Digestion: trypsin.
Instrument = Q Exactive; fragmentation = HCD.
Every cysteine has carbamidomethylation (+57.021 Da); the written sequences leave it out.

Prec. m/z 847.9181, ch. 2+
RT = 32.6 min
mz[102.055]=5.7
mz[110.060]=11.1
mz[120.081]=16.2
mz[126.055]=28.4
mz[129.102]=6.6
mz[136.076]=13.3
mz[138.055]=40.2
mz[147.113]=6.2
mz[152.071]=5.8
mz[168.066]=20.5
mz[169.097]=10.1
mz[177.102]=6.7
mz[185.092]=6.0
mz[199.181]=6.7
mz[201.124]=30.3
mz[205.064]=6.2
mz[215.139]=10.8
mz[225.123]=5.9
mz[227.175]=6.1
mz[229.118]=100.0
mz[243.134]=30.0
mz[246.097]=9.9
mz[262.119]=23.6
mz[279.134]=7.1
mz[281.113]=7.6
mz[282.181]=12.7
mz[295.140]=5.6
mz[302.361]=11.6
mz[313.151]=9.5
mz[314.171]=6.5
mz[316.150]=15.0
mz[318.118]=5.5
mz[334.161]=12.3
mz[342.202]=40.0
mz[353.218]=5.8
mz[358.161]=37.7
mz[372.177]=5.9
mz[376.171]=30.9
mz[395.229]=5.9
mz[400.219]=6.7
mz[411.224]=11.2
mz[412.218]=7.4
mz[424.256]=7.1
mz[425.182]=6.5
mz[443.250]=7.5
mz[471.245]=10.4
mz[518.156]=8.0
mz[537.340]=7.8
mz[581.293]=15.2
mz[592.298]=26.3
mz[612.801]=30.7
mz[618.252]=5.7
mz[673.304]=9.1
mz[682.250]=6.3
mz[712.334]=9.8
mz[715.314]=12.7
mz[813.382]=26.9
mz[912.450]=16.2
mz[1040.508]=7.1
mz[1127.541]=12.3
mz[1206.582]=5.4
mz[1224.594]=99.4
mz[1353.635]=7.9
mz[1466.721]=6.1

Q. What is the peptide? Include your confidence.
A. VELEPSQVTMGETFK (confident)

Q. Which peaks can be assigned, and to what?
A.
mz,ion
229.118,b2
1224.594,y11
342.202,b3
612.801,y11^2
201.124,a2
243.134,int. EL
813.382,y7
912.450,y8
120.081,imm F
581.293,y5
1127.541,y10
215.139,int. EL-CO
471.245,b4
712.334,y6
313.151,int. PSQ
1353.635,y12
443.250,a4
412.218,int. PSQV
1040.508,y9
129.102,y1-H2O
147.113,y1
1466.721,y13
185.092,int. PS
372.177,int. ELE
395.229,y3
225.123,int. EL-H2O
102.055,imm E
295.140,int. PSQ-H2O
1206.582,y11-H2O

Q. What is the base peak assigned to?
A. m/z 229.118: b2, the first 2 residues (VE), charge 1+.

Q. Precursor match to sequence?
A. Against the calculated m/z of 847.9189, the error is -1.0 ppm.